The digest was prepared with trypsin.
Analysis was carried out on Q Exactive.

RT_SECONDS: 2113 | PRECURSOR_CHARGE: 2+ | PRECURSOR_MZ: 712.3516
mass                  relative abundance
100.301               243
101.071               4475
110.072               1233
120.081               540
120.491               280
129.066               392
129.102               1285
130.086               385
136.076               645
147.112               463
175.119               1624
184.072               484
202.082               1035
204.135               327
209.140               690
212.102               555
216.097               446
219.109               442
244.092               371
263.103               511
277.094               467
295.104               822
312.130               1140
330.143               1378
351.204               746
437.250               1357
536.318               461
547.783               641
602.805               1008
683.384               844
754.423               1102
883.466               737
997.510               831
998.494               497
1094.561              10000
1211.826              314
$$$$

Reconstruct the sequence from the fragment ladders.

From precursor m/z 712.3516 and charge 2+, the neutral mass comes to 1422.689 Da.

y ions read from the C-terminal end; the starting point is water plus a proton (19.018):
y1 175.119: +156.101 = R
y3 437.250: +262.131 = a gap, perhaps V + Y
y4 536.318: +99.068 = V
y5 683.384: +147.066 = F
y6 754.423: +71.039 = A
y7 883.466: +129.043 = E
y8 997.510: +114.044 = N
y9 1094.561: +97.051 = P
From the last y ion up to MH+: 329.13 = a gap of unknown composition

b fragments, read from the N-terminus, starting with one proton (1.007):
b2 202.082: +201.075 = a gap, perhaps N + S
b3 330.143: +128.061 = Q

So far the sequence reads (201.075 Da)QPNEAFV(262.131 Da)R, with masses in place of the unread parts.

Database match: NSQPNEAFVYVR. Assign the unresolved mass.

NS weighs 201.075, for the gap of 201.075.
YV weighs 262.132, for the gap of 262.131.
Total: 1422.689 Da calculated, 1422.689 Da from the precursor.

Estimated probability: 99%
Explained peaks:
1094.561	y(9)
101.071	Q immonium
175.119	y(1)
330.143	b(3)
437.250	y(3)
312.130	b(3)-H2O
754.423	y(6)
202.082	b(2)
602.805	y(10)-H2O 2+
683.384	y(5)
997.510	y(8)
883.466	y(7)
136.076	Y immonium
547.783	y(9) 2+
212.102	internal-PN
120.081	F immonium
184.072	b(2)-H2O
536.318	y(4)
216.097	internal-SQ
244.092	internal-NE